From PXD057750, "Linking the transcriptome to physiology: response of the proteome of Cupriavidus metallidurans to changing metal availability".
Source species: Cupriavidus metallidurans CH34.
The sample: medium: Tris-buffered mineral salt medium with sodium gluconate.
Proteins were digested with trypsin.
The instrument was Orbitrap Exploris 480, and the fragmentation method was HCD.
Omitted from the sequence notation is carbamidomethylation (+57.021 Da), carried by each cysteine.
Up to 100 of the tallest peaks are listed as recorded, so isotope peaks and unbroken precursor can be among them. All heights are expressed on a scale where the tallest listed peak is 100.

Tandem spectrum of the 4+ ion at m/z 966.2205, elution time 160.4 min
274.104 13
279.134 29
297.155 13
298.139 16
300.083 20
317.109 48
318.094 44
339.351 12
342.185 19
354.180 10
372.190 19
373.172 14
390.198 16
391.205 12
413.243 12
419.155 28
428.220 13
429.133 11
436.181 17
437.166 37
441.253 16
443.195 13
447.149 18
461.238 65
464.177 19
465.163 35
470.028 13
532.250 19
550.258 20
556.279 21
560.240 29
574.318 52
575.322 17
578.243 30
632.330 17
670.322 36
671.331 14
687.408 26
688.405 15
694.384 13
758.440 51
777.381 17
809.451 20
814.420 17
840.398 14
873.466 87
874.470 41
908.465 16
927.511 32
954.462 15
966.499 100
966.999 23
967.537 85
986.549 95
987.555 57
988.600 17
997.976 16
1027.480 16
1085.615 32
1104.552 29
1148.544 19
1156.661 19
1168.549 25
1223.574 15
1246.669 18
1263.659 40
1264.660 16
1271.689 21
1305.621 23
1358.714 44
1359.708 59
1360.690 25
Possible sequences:
1. SNDFLFTSESVSEGHPDKVADQISDAVLDAILAQDK, 90%
Elemental formula: C167H261N43O62 | Calculated mass: 3860.8592 Da | Explained intensity: 44% | Cleavages seen: 13 of 35 | Protein: S-adenosylmethionine synthase (metK, Q1LS34) | Location: 2-37 | Residues the ladder does not order: S1-D3, L5-I23, Q34-K36
Peaks accounted for: int(SEG) (274.10) | b3-17 (300.08) | b3 (317.11) | y3-18 (372.19) | y3-17 (373.17) | y3 (390.20) | a4 (436.18) | b4-17 (447.15) | y4 (461.24) | b4 (464.18) | b5-17 (560.24) | y5 (574.32) | y5 13C (575.32) | y6 (687.41) | y7 (758.44) | y8 (873.47) | y8 13C (874.47) | y9 (986.55) | y9 13C (987.56) | y10 (1085.62) | y11 (1156.66) | y12 (1271.69) | y13 (1358.71) | y13 13C (1359.71)